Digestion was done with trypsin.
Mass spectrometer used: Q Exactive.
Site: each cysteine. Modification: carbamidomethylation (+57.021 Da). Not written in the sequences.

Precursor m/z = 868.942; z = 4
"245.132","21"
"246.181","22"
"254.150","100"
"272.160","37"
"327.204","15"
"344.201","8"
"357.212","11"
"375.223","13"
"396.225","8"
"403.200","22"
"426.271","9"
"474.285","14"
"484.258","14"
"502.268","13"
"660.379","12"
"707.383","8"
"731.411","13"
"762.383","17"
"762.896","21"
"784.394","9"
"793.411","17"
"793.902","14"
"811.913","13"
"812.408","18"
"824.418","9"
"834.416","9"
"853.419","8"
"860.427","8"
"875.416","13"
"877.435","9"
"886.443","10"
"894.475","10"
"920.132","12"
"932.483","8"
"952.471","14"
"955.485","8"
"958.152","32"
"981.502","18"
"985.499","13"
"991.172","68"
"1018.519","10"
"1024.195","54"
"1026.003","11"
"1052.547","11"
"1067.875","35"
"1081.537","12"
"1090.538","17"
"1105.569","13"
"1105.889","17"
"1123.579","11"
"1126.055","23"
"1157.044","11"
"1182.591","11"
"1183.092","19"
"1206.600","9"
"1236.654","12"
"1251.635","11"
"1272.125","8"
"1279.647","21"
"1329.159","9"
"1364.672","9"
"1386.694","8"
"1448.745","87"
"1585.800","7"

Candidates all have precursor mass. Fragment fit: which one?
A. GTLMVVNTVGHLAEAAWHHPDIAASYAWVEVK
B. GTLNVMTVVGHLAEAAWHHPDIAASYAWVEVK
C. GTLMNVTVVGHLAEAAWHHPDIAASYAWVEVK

A
Matched b and y ions stand at 32 for A, 26 for B and 28 for C.

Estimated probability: 0.99
Annotated peaks: 245.132 internal LM, 246.181 y2, 254.150 b3-18, 272.160 b3, 344.201 internal LMV, 357.212 y3-18, 375.223 y3, 403.200 b4, 474.285 y4, 484.258 b5-18, 502.268 b5, 660.379 y5, 731.411 y6, 784.394 y14-18^2+, 793.411 y14^2+, 834.416 y22^3+, 853.419 y23^3+, 860.427 b25^3+, 877.435 y7-17, 886.443 y24^3+, 894.475 y7, 920.132 y25^3+, 955.485 b10-17, 958.152 y26^3+, 981.502 y8, 991.172 y27^3+, 1024.195 y28^3+, 1026.003 y18^2+, 1052.547 y9, 1067.875 y29^3+, 1081.537 y19-18^2+, 1090.538 y19^2+, 1105.569 y30^3+, 1123.579 y10, 1126.055 y20^2+, 1182.591 y21^2+, 1183.092 y21^2+ M+1, 1236.654 y11, 1279.647 y23^2+, 1329.159 y24^2+, 1448.745 y13, 1585.800 y14